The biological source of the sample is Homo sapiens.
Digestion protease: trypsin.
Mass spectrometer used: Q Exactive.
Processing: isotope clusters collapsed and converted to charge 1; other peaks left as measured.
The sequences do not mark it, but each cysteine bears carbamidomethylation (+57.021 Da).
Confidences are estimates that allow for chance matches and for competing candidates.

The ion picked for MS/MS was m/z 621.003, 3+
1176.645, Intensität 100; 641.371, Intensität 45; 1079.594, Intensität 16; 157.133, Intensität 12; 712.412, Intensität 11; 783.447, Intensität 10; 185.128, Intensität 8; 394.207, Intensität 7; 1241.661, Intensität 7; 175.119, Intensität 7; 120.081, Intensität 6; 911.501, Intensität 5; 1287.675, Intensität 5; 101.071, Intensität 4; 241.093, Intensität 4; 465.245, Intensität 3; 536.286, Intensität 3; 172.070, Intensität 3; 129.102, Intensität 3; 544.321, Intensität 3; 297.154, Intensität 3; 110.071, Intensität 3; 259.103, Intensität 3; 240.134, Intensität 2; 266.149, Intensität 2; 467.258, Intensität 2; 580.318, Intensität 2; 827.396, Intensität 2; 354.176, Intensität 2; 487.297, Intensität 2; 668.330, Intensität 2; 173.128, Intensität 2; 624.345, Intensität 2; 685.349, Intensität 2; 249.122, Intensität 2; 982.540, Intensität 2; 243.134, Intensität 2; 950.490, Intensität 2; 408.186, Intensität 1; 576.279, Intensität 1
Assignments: 101.071 imm Q, 157.133 a2, 172.070 NG internal, 175.119 y1, 185.128 b2, 240.134 AAP internal, 241.093 NGS-H2O internal, 243.134 LE internal, 259.103 NGS internal, 266.149 PPA internal, 297.154 PAQ internal, 394.207 PPAQ internal, 465.245 PPAQA internal, 467.258 PGPSK internal, 487.297 y4, 536.286 PPAQAA internal, 544.321 y5, 580.318 y12-NH3(2+), 624.345 y6-NH3, 641.371 y6, 668.330 b7-NH3, 685.349 b7, 712.412 y7, 783.447 y8, 911.501 y9, 950.490 b10, 982.540 y10, 1079.594 y11, 1176.645 y12, 1287.675 y13-H2O
Top hit: LANGSLEPPAQAAPGPSKR (confidence 0.99)
Mods: none
Formula: C80H133N25O26
Monoisotopic mass: 1859.9854 Da
Protein match: Serine/threonine-protein kinase 10 (STK10, O94804)
Position in protein: 465-483
Measured neutral mass: 1859.987 Da
Order taken from the database: L1-A2, N3-E7, P16-K18